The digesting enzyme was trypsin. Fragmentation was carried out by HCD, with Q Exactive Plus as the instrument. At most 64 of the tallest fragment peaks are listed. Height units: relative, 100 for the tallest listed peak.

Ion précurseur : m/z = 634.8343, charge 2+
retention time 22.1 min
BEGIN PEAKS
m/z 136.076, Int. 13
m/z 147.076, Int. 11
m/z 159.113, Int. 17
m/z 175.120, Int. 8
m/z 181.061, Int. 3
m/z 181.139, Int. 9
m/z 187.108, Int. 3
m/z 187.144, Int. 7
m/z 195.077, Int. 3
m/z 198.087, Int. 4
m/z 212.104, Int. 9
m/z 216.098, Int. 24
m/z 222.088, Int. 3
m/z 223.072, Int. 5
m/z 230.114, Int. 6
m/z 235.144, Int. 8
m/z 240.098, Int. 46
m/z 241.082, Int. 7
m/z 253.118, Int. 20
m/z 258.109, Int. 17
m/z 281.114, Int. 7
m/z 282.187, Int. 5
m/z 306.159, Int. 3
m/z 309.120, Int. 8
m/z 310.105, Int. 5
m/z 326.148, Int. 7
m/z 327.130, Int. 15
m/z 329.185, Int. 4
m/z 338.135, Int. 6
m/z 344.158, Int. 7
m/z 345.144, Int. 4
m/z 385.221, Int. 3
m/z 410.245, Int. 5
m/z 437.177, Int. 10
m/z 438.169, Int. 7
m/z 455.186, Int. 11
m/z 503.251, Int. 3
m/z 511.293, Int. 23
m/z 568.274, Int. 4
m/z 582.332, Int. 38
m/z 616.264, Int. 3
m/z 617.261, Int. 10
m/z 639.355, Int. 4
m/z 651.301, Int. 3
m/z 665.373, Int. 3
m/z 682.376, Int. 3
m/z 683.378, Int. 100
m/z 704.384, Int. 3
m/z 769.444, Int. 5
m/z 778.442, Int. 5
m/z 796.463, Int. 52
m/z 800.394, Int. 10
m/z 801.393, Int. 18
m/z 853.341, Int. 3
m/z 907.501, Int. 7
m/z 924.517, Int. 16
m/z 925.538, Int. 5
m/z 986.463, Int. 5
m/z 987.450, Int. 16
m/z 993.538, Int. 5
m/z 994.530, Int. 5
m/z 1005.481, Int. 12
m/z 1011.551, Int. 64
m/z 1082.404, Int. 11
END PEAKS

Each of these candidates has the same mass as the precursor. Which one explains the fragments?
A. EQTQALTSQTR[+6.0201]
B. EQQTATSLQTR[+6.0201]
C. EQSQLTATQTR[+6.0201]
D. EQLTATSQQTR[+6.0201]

Option C. Matched b and y ion counts: 5 for A, 5 for B, 11 for C and 5 for D.

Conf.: 99%
Interpreted peaks: 181.14 is y1, 282.19 is y2, 410.25 is y3, 511.29 is y4, 582.33 is y5, 683.38 is y6, 796.46 is y7, 924.52 is y8, 1011.55 is y9, 258.11 is b2, 345.14 is b3, 665.37 is y6-H2O, 907.50 is y8-NH3, 993.54 is y9-H2O, 994.53 is y9-NH3, 240.10 is b2-H2O, 241.08 is b2-NH3, 327.13 is b3-H2O, 455.19 is b4-H2O, 568.27 is b5-H2O, 230.11 is a2, 198.09 is internal-QS-H2O, 216.10 is internal-QS, 326.15 is internal-QSQ-H2O, 329.19 is internal-SQL, 344.16 is internal-QSQ